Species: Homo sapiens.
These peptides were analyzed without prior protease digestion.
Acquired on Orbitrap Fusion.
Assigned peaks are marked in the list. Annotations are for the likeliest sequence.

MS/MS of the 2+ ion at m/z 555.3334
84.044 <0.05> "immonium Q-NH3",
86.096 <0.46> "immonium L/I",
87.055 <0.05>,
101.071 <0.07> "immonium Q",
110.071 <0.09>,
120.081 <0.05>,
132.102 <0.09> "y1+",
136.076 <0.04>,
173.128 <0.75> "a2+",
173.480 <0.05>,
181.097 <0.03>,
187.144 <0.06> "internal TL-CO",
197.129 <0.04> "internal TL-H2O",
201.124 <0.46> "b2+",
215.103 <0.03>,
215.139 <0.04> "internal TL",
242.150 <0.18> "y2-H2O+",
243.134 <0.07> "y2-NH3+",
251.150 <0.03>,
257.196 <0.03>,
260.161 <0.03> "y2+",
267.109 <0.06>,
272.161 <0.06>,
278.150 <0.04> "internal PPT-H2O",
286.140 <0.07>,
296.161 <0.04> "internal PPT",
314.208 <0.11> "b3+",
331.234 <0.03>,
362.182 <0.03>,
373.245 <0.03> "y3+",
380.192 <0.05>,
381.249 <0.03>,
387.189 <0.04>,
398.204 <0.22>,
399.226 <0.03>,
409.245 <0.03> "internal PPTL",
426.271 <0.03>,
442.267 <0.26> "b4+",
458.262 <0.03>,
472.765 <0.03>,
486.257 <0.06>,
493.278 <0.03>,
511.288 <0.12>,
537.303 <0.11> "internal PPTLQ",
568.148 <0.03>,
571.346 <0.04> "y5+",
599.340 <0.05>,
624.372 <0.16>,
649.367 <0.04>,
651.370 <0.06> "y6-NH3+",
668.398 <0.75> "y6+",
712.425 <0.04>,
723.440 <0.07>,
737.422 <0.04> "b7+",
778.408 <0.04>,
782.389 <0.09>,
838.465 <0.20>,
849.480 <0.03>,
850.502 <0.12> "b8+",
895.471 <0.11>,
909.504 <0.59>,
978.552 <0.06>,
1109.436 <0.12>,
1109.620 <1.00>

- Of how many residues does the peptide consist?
  Residue count: 10.

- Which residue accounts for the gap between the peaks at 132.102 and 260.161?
  For a gap of 128.059, the match is glutamine (Q), with residue mass 128.059.

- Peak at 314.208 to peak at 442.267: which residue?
  Gap 128.059: glutamine (Q), residue mass 128.059.

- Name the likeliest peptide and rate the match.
  SLLQPPTLQL, 0.99
Further peaks fit a co-eluting peptide: SLADVIIHEI, charge 2, m/z 555.31; its peaks: 272.16 [b3+], 387.19 [b4+], 398.20 [y3+], 486.26 [b5+], 511.29 [y4+], 599.34 [b6+], 624.37 [y5+], 712.43 [b7+], 723.44 [y6+], 838.47 [y7+], 849.48 [b8+], 909.50 [y8+]